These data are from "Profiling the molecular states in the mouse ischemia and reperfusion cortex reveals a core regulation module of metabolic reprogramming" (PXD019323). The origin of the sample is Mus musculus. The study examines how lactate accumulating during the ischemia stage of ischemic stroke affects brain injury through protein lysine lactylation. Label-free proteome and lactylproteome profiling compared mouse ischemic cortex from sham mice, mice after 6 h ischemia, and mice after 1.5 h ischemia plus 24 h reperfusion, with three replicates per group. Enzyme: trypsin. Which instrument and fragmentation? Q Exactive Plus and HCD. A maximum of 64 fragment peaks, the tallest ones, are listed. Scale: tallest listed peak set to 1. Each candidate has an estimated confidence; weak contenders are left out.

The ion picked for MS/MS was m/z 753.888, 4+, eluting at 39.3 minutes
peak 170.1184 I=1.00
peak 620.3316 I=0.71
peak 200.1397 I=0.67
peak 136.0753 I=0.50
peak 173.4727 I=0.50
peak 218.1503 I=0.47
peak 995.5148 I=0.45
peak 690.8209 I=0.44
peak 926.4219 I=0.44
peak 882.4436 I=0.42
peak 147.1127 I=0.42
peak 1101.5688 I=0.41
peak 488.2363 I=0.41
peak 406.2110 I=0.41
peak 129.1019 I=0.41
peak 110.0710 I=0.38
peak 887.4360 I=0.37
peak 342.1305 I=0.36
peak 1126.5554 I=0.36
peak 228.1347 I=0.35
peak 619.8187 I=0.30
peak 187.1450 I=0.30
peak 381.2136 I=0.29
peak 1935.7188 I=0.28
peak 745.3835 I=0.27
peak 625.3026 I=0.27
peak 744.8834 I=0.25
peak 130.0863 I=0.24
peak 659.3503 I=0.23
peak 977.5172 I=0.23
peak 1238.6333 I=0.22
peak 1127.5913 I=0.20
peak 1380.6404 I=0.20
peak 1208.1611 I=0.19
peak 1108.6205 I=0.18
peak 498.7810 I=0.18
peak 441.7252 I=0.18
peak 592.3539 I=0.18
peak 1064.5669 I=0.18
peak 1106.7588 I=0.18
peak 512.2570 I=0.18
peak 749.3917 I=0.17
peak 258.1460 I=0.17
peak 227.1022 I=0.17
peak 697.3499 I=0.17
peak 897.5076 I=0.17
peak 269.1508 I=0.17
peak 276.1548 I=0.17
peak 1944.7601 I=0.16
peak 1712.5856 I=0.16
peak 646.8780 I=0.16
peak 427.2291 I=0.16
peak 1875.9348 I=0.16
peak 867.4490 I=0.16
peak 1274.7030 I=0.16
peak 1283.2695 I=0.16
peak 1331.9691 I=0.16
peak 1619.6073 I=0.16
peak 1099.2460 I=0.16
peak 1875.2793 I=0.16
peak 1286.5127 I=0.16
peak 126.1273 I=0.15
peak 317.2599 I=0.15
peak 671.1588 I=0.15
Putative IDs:
1) NLAEQHLGLTK(hib)LLDPEDISVDHPDEK: 0.40
2) anything else: 0.60
Precursor neutral mass: 3011.523 Da
Peak identities:
  147.1127 y1
  276.1548 y2
  488.2363 y4
  625.3026 y5
  926.4219 y8
  1380.6404 y12
  690.8209 y12^2
  228.1347 b2
  620.3316 b16^3
  129.1019 y1-18
  130.0863 y1-17
  258.1460 y2-18
  200.1397 a2
  749.3917 precursor-18^4
  342.1305 internal DPE
  110.0710 H immonium